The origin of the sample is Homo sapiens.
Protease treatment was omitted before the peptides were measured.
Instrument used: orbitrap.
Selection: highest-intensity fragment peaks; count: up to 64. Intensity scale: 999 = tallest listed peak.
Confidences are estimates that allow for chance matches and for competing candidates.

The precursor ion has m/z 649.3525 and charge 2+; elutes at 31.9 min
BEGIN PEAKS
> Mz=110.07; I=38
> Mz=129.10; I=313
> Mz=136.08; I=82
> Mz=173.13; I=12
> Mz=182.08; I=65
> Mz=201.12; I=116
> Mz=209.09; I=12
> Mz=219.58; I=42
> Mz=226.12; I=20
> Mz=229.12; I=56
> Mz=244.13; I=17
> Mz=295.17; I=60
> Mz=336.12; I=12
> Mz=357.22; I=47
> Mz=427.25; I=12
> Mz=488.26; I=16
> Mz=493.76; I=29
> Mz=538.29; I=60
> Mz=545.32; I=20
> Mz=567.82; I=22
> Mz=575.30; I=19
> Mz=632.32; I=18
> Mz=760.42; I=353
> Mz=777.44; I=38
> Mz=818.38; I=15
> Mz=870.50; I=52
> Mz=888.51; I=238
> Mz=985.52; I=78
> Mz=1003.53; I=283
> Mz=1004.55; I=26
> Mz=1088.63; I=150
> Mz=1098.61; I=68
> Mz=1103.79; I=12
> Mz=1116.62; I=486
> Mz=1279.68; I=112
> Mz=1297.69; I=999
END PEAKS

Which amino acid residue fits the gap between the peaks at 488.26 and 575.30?
Here the gap is 87.04, a match for serine (S) with its residue mass of 87.03.

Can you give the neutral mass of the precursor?
Take the m/z, subtract 1.00728, multiply what remains by 2, and you get 1296.690 Da.

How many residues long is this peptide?
The peptide is 11 residues long.

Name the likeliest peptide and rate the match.
LSRMSGKKDLY (99%)

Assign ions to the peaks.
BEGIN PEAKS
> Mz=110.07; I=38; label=n/a
> Mz=129.10; I=313; label=n/a
> Mz=136.08; I=82; label=imm(Y)
> Mz=173.13; I=12; label=a2
> Mz=182.08; I=65; label=y1
> Mz=201.12; I=116; label=b2
> Mz=209.09; I=12; label=n/a
> Mz=219.58; I=42; label=n/a
> Mz=226.12; I=20; label=n/a
> Mz=229.12; I=56; label=internal-DL
> Mz=244.13; I=17; label=internal-KD
> Mz=295.17; I=60; label=y2
> Mz=336.12; I=12; label=n/a
> Mz=357.22; I=47; label=n/a
> Mz=427.25; I=12; label=n/a
> Mz=488.26; I=16; label=b4
> Mz=493.76; I=29; label=n/a
> Mz=538.29; I=60; label=y4
> Mz=545.32; I=20; label=n/a
> Mz=567.82; I=22; label=n/a
> Mz=575.30; I=19; label=b5
> Mz=632.32; I=18; label=b6
> Mz=760.42; I=353; label=b7
> Mz=777.44; I=38; label=n/a
> Mz=818.38; I=15; label=n/a
> Mz=870.50; I=52; label=b8-H2O
> Mz=888.51; I=238; label=b8
> Mz=985.52; I=78; label=b9-H2O
> Mz=1003.53; I=283; label=b9
> Mz=1004.55; I=26; label=n/a
> Mz=1088.63; I=150; label=a10
> Mz=1098.61; I=68; label=b10-H2O
> Mz=1103.79; I=12; label=n/a
> Mz=1116.62; I=486; label=b10
> Mz=1279.68; I=112; label=n/a
> Mz=1297.69; I=999; label=precursor
END PEAKS